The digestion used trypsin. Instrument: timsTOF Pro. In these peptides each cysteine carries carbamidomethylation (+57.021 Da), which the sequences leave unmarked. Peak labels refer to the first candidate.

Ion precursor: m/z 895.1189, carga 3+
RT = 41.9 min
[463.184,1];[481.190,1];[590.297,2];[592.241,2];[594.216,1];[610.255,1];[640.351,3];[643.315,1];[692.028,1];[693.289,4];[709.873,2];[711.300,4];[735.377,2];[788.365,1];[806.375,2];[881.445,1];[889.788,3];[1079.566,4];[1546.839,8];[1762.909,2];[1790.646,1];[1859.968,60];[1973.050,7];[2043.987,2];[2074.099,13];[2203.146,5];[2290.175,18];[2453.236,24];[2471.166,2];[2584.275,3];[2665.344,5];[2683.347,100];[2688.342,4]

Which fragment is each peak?
2683.347 [precursor+], 1859.968 [y16+], 2453.236 [y21+], 2290.175 [y20+], 2074.099 [y18+], 1546.839 [y13+], 1973.050 [y17+], 2203.146 [y19+], 711.300 [b6+], 1079.566 [y9+], 693.289 [b6-H2O+], 2584.275 [y22+], 640.351 [y5+], 806.375 [b7-H2O+], 592.241 [b5-H2O+], 1762.909 [y15+], 709.873 [y12++], 2043.987 [b18+], 481.190 [internal YSET], 610.255 [b5+]

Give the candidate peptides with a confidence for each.
1) VMYSETIPTDKPIEARPDSHIQR (confidence 0.99)